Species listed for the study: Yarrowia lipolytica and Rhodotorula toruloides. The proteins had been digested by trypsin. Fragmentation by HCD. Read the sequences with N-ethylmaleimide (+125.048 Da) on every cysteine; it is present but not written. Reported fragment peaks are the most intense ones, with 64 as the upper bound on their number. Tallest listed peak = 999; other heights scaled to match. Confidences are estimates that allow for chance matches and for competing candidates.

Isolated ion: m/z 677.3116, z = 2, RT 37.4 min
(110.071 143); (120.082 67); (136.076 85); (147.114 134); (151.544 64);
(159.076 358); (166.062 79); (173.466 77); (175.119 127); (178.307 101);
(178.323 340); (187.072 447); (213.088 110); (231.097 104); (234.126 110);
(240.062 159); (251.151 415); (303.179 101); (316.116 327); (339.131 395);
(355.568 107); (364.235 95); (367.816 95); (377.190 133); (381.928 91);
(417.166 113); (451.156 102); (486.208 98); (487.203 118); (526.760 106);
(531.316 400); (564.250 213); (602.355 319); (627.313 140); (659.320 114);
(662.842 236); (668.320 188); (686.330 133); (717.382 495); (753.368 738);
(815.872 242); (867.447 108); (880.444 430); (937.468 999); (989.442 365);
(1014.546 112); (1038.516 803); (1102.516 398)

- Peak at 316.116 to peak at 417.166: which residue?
  A residue mass of 101.048, that of threonine (T), matches the observed gap of 101.050.

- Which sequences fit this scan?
  DAETGYDAPSSLK
Confidence: almost certain

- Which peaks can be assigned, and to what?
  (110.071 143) n/a; (120.082 67) n/a; (136.076 85) imm(Y); (147.114 134) y1; (151.544 64) n/a;
(159.076 358) a2; (166.062 79) n/a; (173.466 77) n/a; (175.119 127) n/a; (178.307 101) n/a;
(178.323 340) n/a; (187.072 447) b2; (213.088 110) internal-ET-H2O; (231.097 104) internal-ET; (234.126 110) n/a;
(240.062 159) n/a; (251.151 415) n/a; (303.179 101) n/a; (316.116 327) b3; (339.131 395) n/a;
(355.568 107) n/a; (364.235 95) n/a; (367.816 95) n/a; (377.190 133) n/a; (381.928 91) n/a;
(417.166 113) b4; (451.156 102) n/a; (486.208 98) n/a; (487.203 118) n/a; (526.760 106) n/a;
(531.316 400) y5; (564.250 213) n/a; (602.355 319) y6; (627.313 140) n/a; (659.320 114) n/a;
(662.842 236) n/a; (668.320 188) n/a; (686.330 133) n/a; (717.382 495) y7; (753.368 738) n/a;
(815.872 242) n/a; (867.447 108) n/a; (880.444 430) y8; (937.468 999) y9; (989.442 365) n/a;
(1014.546 112) n/a; (1038.516 803) y10; (1102.516 398) n/a

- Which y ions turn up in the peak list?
  y1, y5, y6, y7, y8, y9 and y10.

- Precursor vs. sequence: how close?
  The calculated value is m/z 677.3121, and the resulting error is -0.7 ppm.

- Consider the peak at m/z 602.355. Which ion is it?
  m/z 602.355 is assigned as y6, that is, the last 6 residues (APSSLK), charge 1+.